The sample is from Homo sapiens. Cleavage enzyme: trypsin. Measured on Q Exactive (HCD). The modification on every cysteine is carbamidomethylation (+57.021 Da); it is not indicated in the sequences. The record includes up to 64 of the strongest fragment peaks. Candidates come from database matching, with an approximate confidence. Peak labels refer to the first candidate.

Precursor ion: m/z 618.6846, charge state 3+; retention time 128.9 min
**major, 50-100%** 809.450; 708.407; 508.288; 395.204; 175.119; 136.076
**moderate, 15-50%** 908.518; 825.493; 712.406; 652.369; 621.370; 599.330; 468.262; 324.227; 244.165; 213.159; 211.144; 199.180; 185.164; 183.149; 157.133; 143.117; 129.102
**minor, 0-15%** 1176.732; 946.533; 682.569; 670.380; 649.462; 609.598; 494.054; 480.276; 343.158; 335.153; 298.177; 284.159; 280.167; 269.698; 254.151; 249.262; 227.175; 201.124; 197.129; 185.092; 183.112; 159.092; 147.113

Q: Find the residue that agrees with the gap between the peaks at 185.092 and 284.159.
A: Peak-to-peak difference 99.067; matches valine (V), residue mass 99.068.

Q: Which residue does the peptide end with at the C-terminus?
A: Arginine, written R.

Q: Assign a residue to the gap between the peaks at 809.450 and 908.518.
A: The interval measures 99.068 and matches valine (V), residue mass 99.068.

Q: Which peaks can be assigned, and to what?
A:
  136.076 immonium Y
  809.450 y7
  708.407 y6
  508.288 y4
  395.204 y3
  175.119 y1
  599.330 b6
  213.159 internal IV
  621.370 y5
  908.518 y8
  185.164 internal IV-CO
  652.369 b7-H2O
  199.180 internal LL-CO
  946.533 b9
  201.124 internal VT
  185.092 b2
  670.380 b7
  284.159 b3
  197.129 internal PV
  280.167 internal PVT-H2O
  480.276 b5-H2O
  227.175 internal LL
  183.112 internal VT-H2O
  298.177 internal PVT

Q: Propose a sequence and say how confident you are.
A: SPVTLTAYIVTSLLGYR - 0.99

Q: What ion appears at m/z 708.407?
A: For m/z 708.407, the assignment is y6: the last 6 residues (SLLGYR), charge 1+.

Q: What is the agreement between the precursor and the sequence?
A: Referenced to the computed m/z of 618.6839, the error is +1.1 ppm.

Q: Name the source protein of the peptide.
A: CD109 antigen (CD109, Q6YHK3), residues 1044 to 1060.